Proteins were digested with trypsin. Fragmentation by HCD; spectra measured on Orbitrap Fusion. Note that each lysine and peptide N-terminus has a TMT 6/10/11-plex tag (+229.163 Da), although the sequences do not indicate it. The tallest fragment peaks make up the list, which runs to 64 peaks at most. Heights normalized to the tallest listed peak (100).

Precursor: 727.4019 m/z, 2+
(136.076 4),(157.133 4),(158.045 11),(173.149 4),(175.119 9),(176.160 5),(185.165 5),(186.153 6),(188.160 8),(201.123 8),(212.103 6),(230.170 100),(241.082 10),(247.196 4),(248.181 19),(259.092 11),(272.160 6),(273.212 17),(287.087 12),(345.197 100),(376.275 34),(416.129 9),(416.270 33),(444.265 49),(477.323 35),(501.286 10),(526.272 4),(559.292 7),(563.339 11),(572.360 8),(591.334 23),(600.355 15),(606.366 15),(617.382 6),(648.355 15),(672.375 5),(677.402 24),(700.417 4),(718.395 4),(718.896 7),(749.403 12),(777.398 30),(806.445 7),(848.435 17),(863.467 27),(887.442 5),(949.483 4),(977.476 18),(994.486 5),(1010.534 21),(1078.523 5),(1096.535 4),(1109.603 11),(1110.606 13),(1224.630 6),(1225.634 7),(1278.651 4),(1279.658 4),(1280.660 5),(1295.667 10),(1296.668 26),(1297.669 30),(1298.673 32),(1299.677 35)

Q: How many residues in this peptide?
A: It has 9 residues.

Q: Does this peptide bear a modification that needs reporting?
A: No.

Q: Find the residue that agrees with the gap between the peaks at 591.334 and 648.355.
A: gap=57.021; residue=glycine (G); residue mass=57.021

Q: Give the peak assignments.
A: 376.275 (y1 +K), 477.323 (y2 +T), 606.366 (y3 +E), 677.402 (y4 +A), 806.445 (y5 +E), 863.467 (y6 +G), 1010.534 (y7 +F), 1109.603 (y8 +V), 345.197 (b1 +D), 444.265 (b2 +V), 591.334 (b3 +F), 648.355 (b4 +G), 777.398 (b5 +E), 848.435 (b6 +A), 977.476 (b7 +E), 1078.523 (b8 +T), 416.270 (a2), 563.339 (a3), 749.403 (a5), 949.483 (a7), 718.395 (precursor-H2O 2+), 230.170 (intact tag), 1110.606 (y8 iso1)

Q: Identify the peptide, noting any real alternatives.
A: {"DVFGEAETK": "99%"}

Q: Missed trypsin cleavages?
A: None.

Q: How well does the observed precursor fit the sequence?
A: Since the calculated m/z is 727.4006, the error works out to +1.8 ppm.

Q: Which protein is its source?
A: HECT and RLD domain containing E3 ubiquitin ligase 4, isoform C (Herc4, E8NHA2), residues 875 to 883.

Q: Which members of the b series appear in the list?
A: b1, b2, b3, b4, b5, b6, b7 and b8.